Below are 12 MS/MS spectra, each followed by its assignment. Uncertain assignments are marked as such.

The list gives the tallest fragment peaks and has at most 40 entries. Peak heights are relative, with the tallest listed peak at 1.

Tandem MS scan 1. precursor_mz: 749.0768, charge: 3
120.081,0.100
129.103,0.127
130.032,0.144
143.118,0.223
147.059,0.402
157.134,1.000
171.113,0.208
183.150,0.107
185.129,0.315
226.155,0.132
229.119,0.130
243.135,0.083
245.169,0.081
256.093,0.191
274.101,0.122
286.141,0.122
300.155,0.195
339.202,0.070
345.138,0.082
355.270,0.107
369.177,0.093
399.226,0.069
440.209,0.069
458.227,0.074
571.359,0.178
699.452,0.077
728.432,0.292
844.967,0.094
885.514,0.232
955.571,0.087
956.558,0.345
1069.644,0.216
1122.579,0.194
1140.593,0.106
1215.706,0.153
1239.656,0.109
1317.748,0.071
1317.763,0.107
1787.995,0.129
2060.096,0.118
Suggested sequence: AIDSAVEELTFIAGQ[Deamidated]KPVVTR, probability 98%
Modifications: deamidation on Q15 | Elemental formula: C100H165N25O33 | Matched intensity: 59% | Bond coverage: 10 of 20 | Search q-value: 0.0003 | From protein: Large ribosomal subunit protein uL5 (rplE, P12877) | Location: 49-69 | Protein's organism: Bacillus subtilis | Order taken from the database: A1-I2, S4-A5, E7-L9, T10-F11, G14-Q15, P17-R21
Fragment ions: 571.359 [y5]; 699.452 [y6]; 885.514 [y8]; 956.558 [y9]; 1069.644 [y10]; 1317.748 [y12]; 844.967 [y15^2]; 1787.995 [y16]; 185.129 [b2]; 300.155 [b3]; 458.227 [b5]; 369.177 [b4-H2O]; 440.209 [b5-H2O]; 157.134 [a2]; 143.118 [int AV-CO]; 171.113 [int AV]; 226.155 [int KP]; 229.119 [int ID]; 243.135 [int EL]; 120.081 [Imm-F]

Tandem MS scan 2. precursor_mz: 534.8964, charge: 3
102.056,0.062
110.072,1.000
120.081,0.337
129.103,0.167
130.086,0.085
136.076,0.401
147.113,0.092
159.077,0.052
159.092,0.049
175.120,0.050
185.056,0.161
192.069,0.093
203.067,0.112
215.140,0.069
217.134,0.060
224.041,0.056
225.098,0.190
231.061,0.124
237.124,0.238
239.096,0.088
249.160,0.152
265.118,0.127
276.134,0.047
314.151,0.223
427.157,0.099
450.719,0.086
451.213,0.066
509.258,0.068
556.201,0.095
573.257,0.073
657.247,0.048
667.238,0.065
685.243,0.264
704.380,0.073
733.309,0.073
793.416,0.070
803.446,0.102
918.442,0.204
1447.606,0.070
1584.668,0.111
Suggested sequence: unassigned

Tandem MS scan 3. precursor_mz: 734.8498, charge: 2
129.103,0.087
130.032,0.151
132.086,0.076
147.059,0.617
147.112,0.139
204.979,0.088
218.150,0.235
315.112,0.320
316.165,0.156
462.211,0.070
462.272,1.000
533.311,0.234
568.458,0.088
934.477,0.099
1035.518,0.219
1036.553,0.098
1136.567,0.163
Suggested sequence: ASC[+71.0371]TTNC[+71.0371]LAPFAK, probability 90%
From protein: Glyceraldehyde-3-phosphate dehydrogenase 1 (gapA, P09124) | Location: 150-162 | Protein's organism: Bacillus subtilis
Fragment ions: 147.112 [y1]; 218.150 [y2]; 462.272 [y4]; 533.311 [y5]; 934.477 [y8]; 1035.518 [y9]; 1136.567 [y10]; 129.103 [y1-H2O]; 315.112 [b3-H2O]; 316.165 [int APF]

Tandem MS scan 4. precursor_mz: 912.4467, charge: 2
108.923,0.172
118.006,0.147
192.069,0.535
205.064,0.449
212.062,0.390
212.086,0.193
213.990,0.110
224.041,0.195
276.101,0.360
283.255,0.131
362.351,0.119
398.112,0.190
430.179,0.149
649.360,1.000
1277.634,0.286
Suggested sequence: M[Oxidation]GATAVGTGLNADPEYIK, probability 60%
Fragment ions: 649.360 [y5]; 1277.634 [y12]; 205.064 [b2]; 276.101 [b3]; 430.179 [b5-H2O]

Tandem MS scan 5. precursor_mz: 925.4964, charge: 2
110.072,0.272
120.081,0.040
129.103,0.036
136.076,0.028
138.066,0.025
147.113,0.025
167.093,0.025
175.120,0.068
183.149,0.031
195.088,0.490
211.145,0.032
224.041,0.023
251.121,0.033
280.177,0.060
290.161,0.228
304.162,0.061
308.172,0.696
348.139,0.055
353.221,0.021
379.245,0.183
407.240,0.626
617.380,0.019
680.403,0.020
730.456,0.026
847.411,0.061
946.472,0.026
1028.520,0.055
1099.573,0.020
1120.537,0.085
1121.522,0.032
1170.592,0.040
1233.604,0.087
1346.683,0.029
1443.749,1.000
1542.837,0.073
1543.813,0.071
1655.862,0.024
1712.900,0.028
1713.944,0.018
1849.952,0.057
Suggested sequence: HGIVPIIC[+71.0371]VGETLE[+14.0157]ER, probability 20%; alternatively HGIVPIIC[+71.0371]VGE[+14.0157]TLEER, probability 20%
Localization is not certain.
Fragment ions (top candidate): 175.120 [y1]; 304.162 [y2]; 847.411 [y7]; 946.472 [y8]; 1120.537 [y9]; 1233.604 [y10]; 1346.683 [y11]; 1443.749 [y12]; 1542.837 [y13]; 1712.900 [y15]; 195.088 [b2]; 308.172 [b3]; 407.240 [b4]; 617.380 [b6]; 730.456 [b7]; 290.161 [b3-H2O]; 167.093 [a2]; 280.177 [a3]; 379.245 [a4]; 183.149 [int PI-CO]; 211.145 [int PI]; 110.072 [Imm-H]

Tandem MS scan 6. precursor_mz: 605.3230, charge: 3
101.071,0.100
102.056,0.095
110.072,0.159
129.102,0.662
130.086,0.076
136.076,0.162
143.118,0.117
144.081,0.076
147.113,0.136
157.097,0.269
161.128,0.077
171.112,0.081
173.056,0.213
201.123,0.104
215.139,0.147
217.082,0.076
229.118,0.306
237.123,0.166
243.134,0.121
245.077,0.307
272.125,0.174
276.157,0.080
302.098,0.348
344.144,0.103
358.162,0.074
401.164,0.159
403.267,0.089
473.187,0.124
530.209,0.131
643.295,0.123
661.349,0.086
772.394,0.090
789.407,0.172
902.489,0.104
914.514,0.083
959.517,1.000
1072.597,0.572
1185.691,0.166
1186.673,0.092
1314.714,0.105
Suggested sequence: VGDEVEIIGLQEENK[Methyl]K, probability 50%; alternatively VGDEVEIIGLQE[Methyl]ENKK, probability 20%; alternatively VGDEVEIIGLQEE[Methyl]NKK, probability 20%
Localization is not certain.
From protein: Elongation factor Tu (tuf, P33166) | Location: 240-255 | Protein's organism: Bacillus subtilis
Fragment ions (top candidate): 147.113 [y1]; 403.267 [y3]; 661.349 [y5]; 789.407 [y6]; 902.489 [y7]; 959.517 [y8]; 1072.597 [y9]; 1185.691 [y10]; 1314.714 [y11]; 157.097 [b2]; 272.125 [b3]; 401.164 [b4]; 130.086 [y1-NH3]; 772.394 [y6-NH3]; 129.102 [a2]; 143.118 [int IG-CO]; 171.112 [int IG]; 173.056 [int GD]; 201.123 [int EV-CO]; 215.139 [int EI-CO]; 217.082 [int DE-CO]; 229.118 [int EV]; 243.134 [int EI]; 245.077 [int DE]; 302.098 [int GDE]; 344.144 [int DEV]; 358.162 [int EVE]; 473.187 [int DEVE]; 101.071 [Imm-Q]; 102.056 [Imm-E]

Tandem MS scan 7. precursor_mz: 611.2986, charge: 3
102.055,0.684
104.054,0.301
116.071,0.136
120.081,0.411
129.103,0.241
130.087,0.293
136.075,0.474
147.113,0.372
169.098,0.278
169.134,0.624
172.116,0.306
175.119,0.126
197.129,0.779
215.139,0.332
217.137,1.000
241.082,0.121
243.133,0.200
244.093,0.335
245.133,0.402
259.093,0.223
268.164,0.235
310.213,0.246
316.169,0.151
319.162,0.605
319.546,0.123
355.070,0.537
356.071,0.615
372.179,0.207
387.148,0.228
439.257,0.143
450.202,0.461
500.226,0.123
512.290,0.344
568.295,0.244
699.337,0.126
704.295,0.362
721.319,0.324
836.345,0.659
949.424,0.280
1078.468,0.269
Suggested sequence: MIAPVLEELDQE[Methyl]MGDK, probability 85%
Modifications: methylation on E12 | Elemental formula: C78H130N18O28S2 | Matched intensity: 79% | Bond coverage: 10 of 15 | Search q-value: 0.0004 | From protein: Thioredoxin (trxA, P14949) | Location: 34-49 | Protein's organism: Bacillus subtilis | Order taken from the database: M1-I2, P4-V5, L6-E7, Q11-E12, G14-D15
Fragment ions: 147.113 [y1]; 319.162 [y3]; 450.202 [y4]; 721.319 [y6]; 836.345 [y7]; 949.424 [y8]; 1078.468 [y9]; 245.133 [b2]; 316.169 [b3]; 512.290 [b5]; 129.103 [y1-H2O]; 130.087 [y1-NH3]; 704.295 [y6-NH3]; 217.137 [a2]; 169.098 [int AP]; 169.134 [int PV-CO]; 197.129 [int PV]; 215.139 [int LE-CO]; 241.082 [int EE-H2O]; 243.133 [int LE]; 244.093 [int DQ]; 259.093 [int EE]; 268.164 [int APV]; 310.213 [int PVL]; 372.179 [int LEE]; 387.148 [int DQE[Methyl]]; 439.257 [int PVLE]; 568.295 [int PVLEE]; 102.055 [Imm-E]; 104.054 [Imm-M]

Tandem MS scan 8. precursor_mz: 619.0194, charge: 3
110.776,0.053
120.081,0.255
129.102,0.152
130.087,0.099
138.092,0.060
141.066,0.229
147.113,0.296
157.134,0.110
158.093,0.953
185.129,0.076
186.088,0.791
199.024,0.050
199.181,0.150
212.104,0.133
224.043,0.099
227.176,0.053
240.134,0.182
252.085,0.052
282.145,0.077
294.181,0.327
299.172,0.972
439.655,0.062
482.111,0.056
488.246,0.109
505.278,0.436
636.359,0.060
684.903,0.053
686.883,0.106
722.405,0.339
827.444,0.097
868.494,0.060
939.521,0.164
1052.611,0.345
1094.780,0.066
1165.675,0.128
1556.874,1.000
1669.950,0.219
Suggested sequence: NAIIATGSRPIE[Methyl]LPNFK, probability 50%; alternatively NAIIATGSR[Methyl]PIELPNFK, probability 35%
Localization is not certain.
From protein: Dihydrolipoyl dehydrogenase (pdhD, P21880) | Location: 142-158 | Protein's organism: Bacillus subtilis
Fragment ions (top candidate): 147.113 [y1]; 294.181 [y2]; 505.278 [y4]; 636.359 [y11^2]; 686.883 [y12^2]; 722.405 [y13^2]; 1556.874 [y14]; 1669.950 [y15]; 186.088 [b2]; 299.172 [b3]; 129.102 [y1-H2O]; 130.087 [y1-NH3]; 488.246 [y4-NH3]; 282.145 [b3-NH3]; 158.093 [a2]; 157.134 [int AI-CO]; 185.129 [int AI]; 199.181 [int II-CO]; 212.104 [int PN]; 227.176 [int II]; 120.081 [Imm-F]

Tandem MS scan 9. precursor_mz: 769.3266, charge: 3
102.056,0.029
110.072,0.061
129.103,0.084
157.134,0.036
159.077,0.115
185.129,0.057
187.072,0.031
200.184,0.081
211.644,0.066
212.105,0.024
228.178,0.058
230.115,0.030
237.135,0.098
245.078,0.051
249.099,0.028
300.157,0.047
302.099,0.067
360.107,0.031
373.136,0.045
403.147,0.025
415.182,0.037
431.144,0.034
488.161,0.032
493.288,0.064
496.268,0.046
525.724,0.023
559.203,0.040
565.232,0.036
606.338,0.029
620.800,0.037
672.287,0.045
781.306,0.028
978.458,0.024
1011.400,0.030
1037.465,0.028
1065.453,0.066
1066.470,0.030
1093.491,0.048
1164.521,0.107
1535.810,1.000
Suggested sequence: TGAGMM[+15.9949]DC[+71.0371]KKALTETDGDMDK as its M+1 isotope, probability 40%; alternatively TGAGM[+15.9949]MDC[+71.0371]KKALTETDGDMDK as its M+1 isotope, probability 35%
Localization is not certain.
Fragment ions (top candidate): 565.232 [y5]; 781.306 [y7]; 1011.400 [y9]; 159.077 [b2]; 230.115 [b3]; 129.103 [y1-H2O]; 1065.453 [y19-NH3^2]; 212.105 [b3-H2O]; 102.056 [Imm-E]

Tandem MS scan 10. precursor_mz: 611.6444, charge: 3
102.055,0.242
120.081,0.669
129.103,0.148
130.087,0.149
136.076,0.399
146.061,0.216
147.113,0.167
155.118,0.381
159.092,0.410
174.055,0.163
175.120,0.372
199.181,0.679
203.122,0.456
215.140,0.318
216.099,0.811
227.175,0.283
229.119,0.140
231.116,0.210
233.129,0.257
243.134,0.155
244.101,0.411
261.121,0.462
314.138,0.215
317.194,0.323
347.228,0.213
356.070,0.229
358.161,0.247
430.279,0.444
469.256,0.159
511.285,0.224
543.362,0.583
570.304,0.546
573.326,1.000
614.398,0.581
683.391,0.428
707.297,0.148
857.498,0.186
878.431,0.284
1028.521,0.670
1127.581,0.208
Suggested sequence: LLEDLEELDW[Trp->Kynurenin]PESIK, probability 40%
Fragment ions: 147.113 [y1]; 347.228 [y3]; 573.326 [y5]; 878.431 [y7]; 227.175 [b2]; 129.103 [y1-H2O]; 130.087 [y1-NH3]; 199.181 [a2]; 314.138 [int PES]; 358.161 [int LED]; 102.055 [Imm-E]; 159.092 [Imm-W]

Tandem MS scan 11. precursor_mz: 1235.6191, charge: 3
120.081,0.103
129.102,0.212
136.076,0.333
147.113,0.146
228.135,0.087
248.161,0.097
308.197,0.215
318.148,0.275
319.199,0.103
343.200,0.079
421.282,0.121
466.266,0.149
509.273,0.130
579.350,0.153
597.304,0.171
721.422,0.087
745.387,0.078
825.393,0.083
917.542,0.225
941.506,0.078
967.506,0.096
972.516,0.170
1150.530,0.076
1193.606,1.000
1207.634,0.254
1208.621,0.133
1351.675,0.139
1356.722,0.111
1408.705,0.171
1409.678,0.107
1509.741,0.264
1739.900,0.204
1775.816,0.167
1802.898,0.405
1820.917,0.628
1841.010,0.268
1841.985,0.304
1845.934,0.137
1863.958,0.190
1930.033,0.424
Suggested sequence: ATYE[Methyl]FFNNEGFVKVDPPILTGSAPEGTTELFATK, probability 15%; alternatively ATYEFFNNE[Methyl]GFVKVDPPILTGSAPEGTTELFATK, probability 15%; alternatively ATYEFFNNEGFVKVD[Methyl]PPILTGSAPEGTTELFATK, probability 5%
Localization is not certain.
Fragment ions (top candidate): 147.113 [y1]; 248.161 [y2]; 319.199 [y3]; 466.266 [y4]; 579.350 [y5]; 967.506 [y9]; 1193.606 [y11]; 597.304 [y11^2]; 1351.675 [y13]; 1408.705 [y14]; 1509.741 [y15]; 1930.033 [y19]; 1775.816 [b15]; 129.102 [y1-H2O]; 318.148 [b3-H2O]; 308.197 [int PPI]; 343.200 [int KVD]; 421.282 [int PPIL]; 120.081 [Imm-F]; 136.076 [Imm-Y]

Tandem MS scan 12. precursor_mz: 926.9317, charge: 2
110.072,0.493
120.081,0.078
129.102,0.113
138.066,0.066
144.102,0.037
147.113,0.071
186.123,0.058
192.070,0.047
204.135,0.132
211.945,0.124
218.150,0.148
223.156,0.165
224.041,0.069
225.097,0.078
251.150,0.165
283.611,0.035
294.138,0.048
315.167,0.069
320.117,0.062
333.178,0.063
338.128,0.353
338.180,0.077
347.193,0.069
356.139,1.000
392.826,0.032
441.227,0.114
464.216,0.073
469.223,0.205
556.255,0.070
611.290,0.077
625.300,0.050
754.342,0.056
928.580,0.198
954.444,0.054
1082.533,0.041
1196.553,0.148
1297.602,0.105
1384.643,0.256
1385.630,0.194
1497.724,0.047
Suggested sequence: MSHISTGGGASLE[Methyl]FMEGK, probability 85%
Modifications: methylation on E13 | Elemental formula: C78H125N21O27S2 | Matched intensity: 78% | Bond coverage: 12 of 17 | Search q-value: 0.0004 | From protein: Phosphoglycerate kinase (pgk, P40924) | Location: 366-383 | Protein's organism: Bacillus subtilis | Order taken from the database: M1-H3, G9-A10, S11-L12
Fragment ions: 147.113 [y1]; 204.135 [y2]; 333.178 [y3]; 464.216 [y4]; 611.290 [y5]; 754.342 [y6]; 954.444 [y8]; 1082.533 [y10]; 1196.553 [y12]; 1297.602 [y13]; 1384.643 [y14]; 1497.724 [y15]; 356.139 [b3]; 469.223 [b4]; 556.255 [b5]; 129.102 [y1-H2O]; 186.123 [y2-H2O]; 315.167 [y3-H2O]; 338.128 [b3-H2O]; 441.227 [a4]; 223.156 [int HI-CO]; 225.097 [int SH]; 251.150 [int HI]; 338.180 [int SHI]; 110.072 [Imm-H]; 120.081 [Imm-F]

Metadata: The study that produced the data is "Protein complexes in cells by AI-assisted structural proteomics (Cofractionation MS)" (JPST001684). The sample material stems from Bacillus subtilis subsp. subtilis str. 168. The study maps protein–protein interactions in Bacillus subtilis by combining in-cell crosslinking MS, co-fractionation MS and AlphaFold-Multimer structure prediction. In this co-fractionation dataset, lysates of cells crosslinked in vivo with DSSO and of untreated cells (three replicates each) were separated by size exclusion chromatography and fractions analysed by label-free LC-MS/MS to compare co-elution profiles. Digestion protease: trypsin. The data come from Q Exactive.